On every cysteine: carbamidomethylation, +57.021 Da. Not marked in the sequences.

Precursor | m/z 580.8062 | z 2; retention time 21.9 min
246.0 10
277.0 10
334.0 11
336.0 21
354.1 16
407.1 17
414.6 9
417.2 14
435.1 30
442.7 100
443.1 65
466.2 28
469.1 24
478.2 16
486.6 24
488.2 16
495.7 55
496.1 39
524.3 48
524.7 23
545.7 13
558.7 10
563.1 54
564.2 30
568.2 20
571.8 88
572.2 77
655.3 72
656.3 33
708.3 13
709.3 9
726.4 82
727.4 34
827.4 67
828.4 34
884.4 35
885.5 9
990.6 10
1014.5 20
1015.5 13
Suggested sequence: LGYTASVNAHK - high, 99%
Elemental formula: C51H81N15O16
Theoretical neutral mass: 1159.5986 Da
Mass error: -0.6 ppm
Explained intensity: 54%
Cleavages seen: 8 of 10
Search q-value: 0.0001
Residues the ladder does not order: N8-H10
Peaks accounted for:
334.0 → b3
407.1 → a4
417.2 → b4-H2O
435.1 → b4
469.1 → y4
478.2 → a5
488.2 → b5-H2O
495.7 → y9++
524.3 → y10++
568.2 → y5
571.8 → p-H2O++
655.3 → y6
656.3 → y6 isotope
708.3 → y7-H2O
726.4 → y7
727.4 → y7 isotope
827.4 → y8
828.4 → y8 isotope
1014.5 → b10
1015.5 → b10 isotope

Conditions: Material from Rhizobium cf. leguminosarum was analysed. enzyme=trypsin. Tandem mass spectra were obtained on LTQ Orbitrap Elite by means of CID fragmentation. Expect fragment mass errors of up to 0.5 m/z.